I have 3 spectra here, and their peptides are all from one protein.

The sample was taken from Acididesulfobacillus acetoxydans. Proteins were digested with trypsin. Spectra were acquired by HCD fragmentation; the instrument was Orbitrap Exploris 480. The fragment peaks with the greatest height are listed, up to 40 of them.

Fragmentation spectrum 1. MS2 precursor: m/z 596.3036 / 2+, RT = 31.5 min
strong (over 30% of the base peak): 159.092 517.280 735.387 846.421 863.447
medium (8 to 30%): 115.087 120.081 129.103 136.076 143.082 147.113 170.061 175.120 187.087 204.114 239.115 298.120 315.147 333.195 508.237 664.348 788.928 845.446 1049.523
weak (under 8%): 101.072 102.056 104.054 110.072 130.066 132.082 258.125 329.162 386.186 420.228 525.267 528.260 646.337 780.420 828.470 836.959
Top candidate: AAWQAFPSWK
Confidence in the match: 99%
Could also be: nothing close
Fragment matches: y1 = 147.113, y2 = 333.195, y3 = 420.228, y4 = 517.280, y5 = 664.348, y6 = 735.387, y7 = 863.447, y8 = 1049.523, y8^2 = 525.267, b2 = 143.082, b3 = 329.162, b5 = 528.260, y1-18 = 129.103, y5-18 = 646.337, y7-17 = 846.421, a2 = 115.087, internal AW = 258.125, internal WQ = 315.147, internal AWQ = 386.186, imm. Q = 101.072, imm. F = 120.081, imm. W = 159.092

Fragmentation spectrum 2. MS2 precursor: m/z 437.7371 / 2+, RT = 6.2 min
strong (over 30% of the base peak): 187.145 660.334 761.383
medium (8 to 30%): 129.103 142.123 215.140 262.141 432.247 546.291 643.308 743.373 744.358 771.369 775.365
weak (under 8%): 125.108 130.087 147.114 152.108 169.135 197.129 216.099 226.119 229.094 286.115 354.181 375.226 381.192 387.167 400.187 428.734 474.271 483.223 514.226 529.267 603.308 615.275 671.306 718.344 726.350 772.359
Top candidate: LTNNGLDK
Confidence in the match: 99%
Could also be: nothing close
Fragment matches: y1 = 147.114, y2 = 262.141, y3 = 375.226, y4 = 432.247, y5 = 546.291, y6 = 660.334, y7 = 761.383, y7^2 = 381.192, b2 = 215.140, y1-18 = 129.103, y1-17 = 130.087, y5-17 = 529.267, y6-17 = 643.308, y7-18 = 743.373, y7-17 = 744.358, b2-18 = 197.129, b5-17 = 483.223, a2 = 187.145, p-18^2 = 428.734, internal TN = 216.099, internal NN = 229.094, internal NNG = 286.115, internal TNNG = 387.167, internal NGLD = 400.187

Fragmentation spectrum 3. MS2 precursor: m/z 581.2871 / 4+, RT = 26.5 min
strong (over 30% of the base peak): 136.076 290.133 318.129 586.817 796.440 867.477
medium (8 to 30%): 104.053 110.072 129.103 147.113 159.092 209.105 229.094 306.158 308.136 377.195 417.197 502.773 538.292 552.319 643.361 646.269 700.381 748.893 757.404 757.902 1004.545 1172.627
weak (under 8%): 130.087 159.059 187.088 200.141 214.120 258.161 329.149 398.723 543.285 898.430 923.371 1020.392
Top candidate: MWVNDYNNLPAHAPFGGYKK
Confidence in the match: 99%
Could also be: nothing close
Fragment matches: y1 = 147.113, y5 = 552.319, y7 = 796.440, y7^2 = 398.723, y8 = 867.477, y9 = 1004.545, y9^2 = 502.773, y10^2 = 538.292, y11 = 1172.627, y11^2 = 586.817, y12^2 = 643.361, y13^2 = 700.381, y14^2 = 757.404, b2 = 318.129, b3 = 417.197, b5 = 646.269, b7 = 923.371, y1-18 = 129.103, y1-17 = 130.087, y14-17^2 = 748.893, b8-17 = 1020.392, a2 = 290.133, internal AH = 209.105, internal VN = 214.120, internal NN = 229.094, internal PAH = 306.158, internal VND = 329.149, internal PAHA = 377.195, imm. M = 104.053, imm. H = 110.072, imm. Y = 136.076, imm. W = 159.092, y14^2 iso1 = 757.902

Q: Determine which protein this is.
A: Aldehyde dehydrogenase B (DEACI_0771, A0A8S0WW96).

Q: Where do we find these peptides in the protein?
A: AAWQAFPSWK (54-63), LTNNGLDK (358-365), MWVNDYNNLPAHAPFGGYKK (439-458).

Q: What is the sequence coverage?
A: The peptides cover 38 of the 491 residues, i.e. 8%.